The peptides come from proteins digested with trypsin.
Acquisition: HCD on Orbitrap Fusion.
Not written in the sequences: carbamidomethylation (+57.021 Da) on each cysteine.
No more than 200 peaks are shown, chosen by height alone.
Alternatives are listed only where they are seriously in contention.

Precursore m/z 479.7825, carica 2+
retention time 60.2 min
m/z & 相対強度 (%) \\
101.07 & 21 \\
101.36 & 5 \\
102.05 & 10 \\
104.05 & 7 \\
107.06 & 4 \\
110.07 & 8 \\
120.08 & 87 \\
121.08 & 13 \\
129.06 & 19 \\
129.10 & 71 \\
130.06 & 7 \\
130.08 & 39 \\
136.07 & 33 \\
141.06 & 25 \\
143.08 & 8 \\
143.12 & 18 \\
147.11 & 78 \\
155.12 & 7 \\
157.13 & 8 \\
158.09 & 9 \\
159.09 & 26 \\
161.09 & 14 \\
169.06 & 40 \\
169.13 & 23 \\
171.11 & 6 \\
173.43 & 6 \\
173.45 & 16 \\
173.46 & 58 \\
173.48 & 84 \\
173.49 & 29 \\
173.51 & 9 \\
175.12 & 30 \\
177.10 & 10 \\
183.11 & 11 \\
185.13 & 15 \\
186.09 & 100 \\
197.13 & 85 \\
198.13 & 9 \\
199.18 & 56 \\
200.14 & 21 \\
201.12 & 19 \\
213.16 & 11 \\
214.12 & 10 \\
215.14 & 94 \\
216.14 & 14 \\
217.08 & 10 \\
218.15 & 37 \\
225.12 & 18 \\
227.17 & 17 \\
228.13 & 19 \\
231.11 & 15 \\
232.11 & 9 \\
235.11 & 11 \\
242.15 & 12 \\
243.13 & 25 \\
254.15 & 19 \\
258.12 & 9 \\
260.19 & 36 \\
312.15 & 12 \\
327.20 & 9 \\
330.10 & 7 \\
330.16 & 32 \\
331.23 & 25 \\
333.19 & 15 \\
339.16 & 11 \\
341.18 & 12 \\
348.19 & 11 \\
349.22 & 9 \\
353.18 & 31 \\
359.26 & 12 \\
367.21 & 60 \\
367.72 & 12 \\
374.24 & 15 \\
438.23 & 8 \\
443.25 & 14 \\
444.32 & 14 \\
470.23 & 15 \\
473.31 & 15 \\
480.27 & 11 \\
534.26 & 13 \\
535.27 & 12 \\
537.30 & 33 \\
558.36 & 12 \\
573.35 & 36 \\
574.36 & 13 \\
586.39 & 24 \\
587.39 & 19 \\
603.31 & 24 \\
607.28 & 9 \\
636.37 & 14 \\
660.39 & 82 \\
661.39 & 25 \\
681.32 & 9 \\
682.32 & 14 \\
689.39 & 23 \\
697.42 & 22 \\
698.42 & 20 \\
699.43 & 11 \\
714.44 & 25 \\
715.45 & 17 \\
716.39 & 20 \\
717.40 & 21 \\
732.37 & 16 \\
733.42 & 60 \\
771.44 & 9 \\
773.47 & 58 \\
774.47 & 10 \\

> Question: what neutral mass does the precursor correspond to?
In daltons, 957.550, from (m/z − 1.00728) × 2.

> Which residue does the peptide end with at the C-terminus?
Lysine [K].

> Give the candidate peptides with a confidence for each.
ANLSELLAK (99%)

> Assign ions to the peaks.
102.05 (imm(E)), 129.10 (y1-H2O), 130.08 (y1-NH3), 147.11 (y1), 158.09 (a2), 169.06 (b2-NH3), 186.09 (b2), 200.14 (y2-H2O), 201.12 (y2-NH3), 218.15 (y2), 312.15 (int. LSE-H2O), 330.16 (int. LSE), 331.23 (y3), 573.35 (y5), 574.36 (y5+i), 660.39 (y6), 661.39 (y6+i), 773.47 (y7), 774.47 (y7+i)

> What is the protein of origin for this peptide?
Cholecystokinin (H4Q32_006270, A0ABQ8LRB7), residues 70 to 78.

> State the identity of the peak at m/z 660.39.
mz=660.39; ion=y6; description=the last 6 residues (SELLAK), charge 1+

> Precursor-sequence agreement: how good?
Error +1.0 ppm vs. calculated m/z 479.7820.